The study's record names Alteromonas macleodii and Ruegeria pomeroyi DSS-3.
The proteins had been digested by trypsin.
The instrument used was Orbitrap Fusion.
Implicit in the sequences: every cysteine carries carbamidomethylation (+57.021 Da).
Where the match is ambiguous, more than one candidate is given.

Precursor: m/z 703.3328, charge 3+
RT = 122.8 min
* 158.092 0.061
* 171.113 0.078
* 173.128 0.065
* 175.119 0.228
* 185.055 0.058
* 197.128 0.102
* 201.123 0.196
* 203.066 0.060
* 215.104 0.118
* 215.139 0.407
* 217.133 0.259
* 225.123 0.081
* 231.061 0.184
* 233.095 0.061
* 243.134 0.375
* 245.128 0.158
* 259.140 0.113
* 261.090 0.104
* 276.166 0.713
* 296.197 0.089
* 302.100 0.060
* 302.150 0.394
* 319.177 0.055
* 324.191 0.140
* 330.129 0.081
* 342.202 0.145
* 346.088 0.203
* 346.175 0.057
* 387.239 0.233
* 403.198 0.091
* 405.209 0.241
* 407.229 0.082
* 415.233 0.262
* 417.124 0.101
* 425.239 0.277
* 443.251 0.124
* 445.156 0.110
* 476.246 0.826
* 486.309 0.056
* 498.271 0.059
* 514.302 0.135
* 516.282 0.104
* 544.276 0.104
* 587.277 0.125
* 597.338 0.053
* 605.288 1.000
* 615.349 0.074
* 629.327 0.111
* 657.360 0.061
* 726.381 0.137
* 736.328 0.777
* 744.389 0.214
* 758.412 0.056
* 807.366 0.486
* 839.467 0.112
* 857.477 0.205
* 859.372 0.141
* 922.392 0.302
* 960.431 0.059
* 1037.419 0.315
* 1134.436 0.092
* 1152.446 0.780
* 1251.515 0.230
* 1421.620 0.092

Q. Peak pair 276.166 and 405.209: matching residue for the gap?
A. Delta = 129.043; match: glutamate (E) (residue mass 129.043).

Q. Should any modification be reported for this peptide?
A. No, nothing to report.

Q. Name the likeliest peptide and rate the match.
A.
* ELVTPFGLVDDDAMEAETR - 99%

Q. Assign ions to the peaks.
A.
* 605.288 = y_5
* 476.246 = y_4
* 1152.446 = y_10
* 736.328 = y_6
* 276.166 = y_2
* 807.366 = y_7
* 215.139 = a_2
* 302.150 = int. PFG
* 243.134 = b_2
* 1037.419 = y_9
* 922.392 = y_8
* 425.239 = b_4-H2O
* 415.233 = int. PFGL
* 217.133 = int. PF-CO
* 405.209 = y_3
* 1251.515 = y_11
* 175.119 = y_1
* 744.389 = b_7
* 857.477 = b_8
* 346.088 = int. DDD
* 201.123 = int. VT
* 231.061 = int. DD
* 245.128 = int. PF
* 342.202 = b_3
* 324.191 = b_3-H2O
* 726.381 = b_7-H2O
* 514.302 = int. PFGLV
* 587.277 = y_5-H2O
* 443.251 = b_4
* 215.104 = int. VD
* 259.140 = y_2-NH3
* 839.467 = b_8-H2O
* 629.327 = int. PFGLVD
* 445.156 = int. VDDD
* 261.090 = int. ME
* 417.124 = int. DDDA
* 1421.620 = y_13
* 1134.436 = y_10-H2O
* 403.198 = int. TPFG
* 330.129 = int. VDD
* 225.123 = b_2-H2O
* 171.113 = int. GL
* 173.128 = int. VT-CO
* 233.095 = int. ME-CO
* 158.092 = y_1-NH3
* 302.100 = int. DDA
* 203.066 = int. DD-CO
* 346.175 = int. TPF